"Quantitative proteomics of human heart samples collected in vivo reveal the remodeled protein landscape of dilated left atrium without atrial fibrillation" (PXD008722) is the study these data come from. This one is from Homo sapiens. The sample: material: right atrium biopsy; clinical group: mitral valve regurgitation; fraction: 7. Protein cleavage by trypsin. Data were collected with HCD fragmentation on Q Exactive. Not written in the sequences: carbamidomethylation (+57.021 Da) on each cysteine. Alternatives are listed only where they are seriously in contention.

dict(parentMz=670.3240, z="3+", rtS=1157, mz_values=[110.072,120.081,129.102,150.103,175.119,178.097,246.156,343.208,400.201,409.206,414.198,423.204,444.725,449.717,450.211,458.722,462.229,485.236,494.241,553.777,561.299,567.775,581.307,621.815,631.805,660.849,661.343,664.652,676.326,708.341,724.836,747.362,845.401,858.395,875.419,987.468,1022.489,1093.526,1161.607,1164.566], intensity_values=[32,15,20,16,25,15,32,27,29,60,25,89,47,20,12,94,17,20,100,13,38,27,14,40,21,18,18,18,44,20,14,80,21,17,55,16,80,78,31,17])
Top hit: EGPPRGNHAAFQADVSEAR
ID confidence: almost certain, 99%
Formula: C84H129N29O29 | Bond coverage: 11 of 18 | From protein: (3R)-3-hydroxyacyl-CoA dehydrogenase (HSD17B8, Q92506) | Observed mass: 2007.950 Da | Stretches of unproven order: E1-N7, S16-E17
Annotation: 110.072 imm H, 120.081 imm F, 175.119 y1, 246.156 y2, 414.198 b8-H2O++, 423.204 b8++, 449.717 b9-H2O++, 450.211 b9-NH3++, 458.722 b9++, 462.229 y4, 485.236 b10-H2O++, 494.241 b10++, 561.299 y5, 567.775 b11++, 631.805 b12++, 664.652 prec-NH3+++, 676.326 y6, 708.341 b7, 724.836 b14++, 747.362 y7, 845.401 b8, 858.395 y8-NH3, 875.419 y8, 987.468 b10, 1022.489 y9, 1093.526 y10, 1164.566 y11